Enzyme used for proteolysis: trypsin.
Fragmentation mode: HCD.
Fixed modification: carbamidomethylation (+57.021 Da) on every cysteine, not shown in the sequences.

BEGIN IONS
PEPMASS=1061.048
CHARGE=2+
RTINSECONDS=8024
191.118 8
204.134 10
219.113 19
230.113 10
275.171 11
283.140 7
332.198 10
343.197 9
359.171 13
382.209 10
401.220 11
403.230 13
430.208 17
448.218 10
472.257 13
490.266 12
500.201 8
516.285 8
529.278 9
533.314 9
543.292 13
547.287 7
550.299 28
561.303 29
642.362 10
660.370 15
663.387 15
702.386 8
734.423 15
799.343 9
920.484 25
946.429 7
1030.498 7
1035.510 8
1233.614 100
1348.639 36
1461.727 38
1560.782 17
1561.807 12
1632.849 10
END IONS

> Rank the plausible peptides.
{"AFLSAAVLDPTDGEALFQAGK": "high, 99%"}

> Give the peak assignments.
1233.61 -> y12; 1461.73 -> y14; 1348.64 -> y13; 561.30 -> b6; 550.30 -> y5; 920.48 -> y9; 219.11 -> b2; 1560.78 -> y15; 660.37 -> b7; 734.42 -> y7; 663.39 -> y6; 543.29 -> b6-H2O; 403.23 -> y4; 472.26 -> b5-H2O; 490.27 -> b5; 401.22 -> b4-H2O; 275.17 -> y3; 642.36 -> b7-H2O; 204.13 -> y2; 230.11 -> internal SAA; 332.20 -> b3; 343.20 -> internal LSAA; 191.12 -> a2; 1035.51 -> y10; 500.20 -> internal PTDGE

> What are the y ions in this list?
y2, y3, y4, y5, y6, y7, y9, y10, y12, y13, y14 and y15.

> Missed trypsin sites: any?
None were missed.